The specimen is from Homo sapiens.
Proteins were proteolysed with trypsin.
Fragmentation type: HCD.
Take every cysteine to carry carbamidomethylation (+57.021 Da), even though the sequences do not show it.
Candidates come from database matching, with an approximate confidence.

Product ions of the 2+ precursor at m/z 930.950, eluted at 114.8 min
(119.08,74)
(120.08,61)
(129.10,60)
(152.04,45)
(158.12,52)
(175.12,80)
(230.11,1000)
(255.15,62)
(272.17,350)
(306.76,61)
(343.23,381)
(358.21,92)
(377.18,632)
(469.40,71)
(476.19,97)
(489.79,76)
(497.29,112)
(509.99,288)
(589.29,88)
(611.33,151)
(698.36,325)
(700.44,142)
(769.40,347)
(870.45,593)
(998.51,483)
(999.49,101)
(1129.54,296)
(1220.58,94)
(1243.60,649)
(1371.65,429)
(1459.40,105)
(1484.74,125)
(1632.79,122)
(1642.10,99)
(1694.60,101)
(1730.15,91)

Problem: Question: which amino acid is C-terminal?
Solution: Arginine, R.

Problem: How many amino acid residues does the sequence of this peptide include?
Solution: Its length is 17 residues.

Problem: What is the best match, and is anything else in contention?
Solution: {"TQFLQNMQTASGGPQPR": 0.90}

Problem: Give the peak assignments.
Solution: y_1 (175.12), y_2 (272.17), y_4 (497.29), y_6 (611.33), y_7 (698.36), y_8 (769.40), y_9 (870.45), y_10 (998.51), y_11 (1129.54), y_12 (1243.60), y_13 (1371.65), y_14 (1484.74), b_2 (230.11), b_3 (377.18), y_2-NH3 (255.15), imm F (120.08)

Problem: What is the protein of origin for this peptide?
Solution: Tubulin epsilon and delta complex protein 2 (TEDC2, Q7L2K0), residues 241 to 257.

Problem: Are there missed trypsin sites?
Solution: The peptide contains none.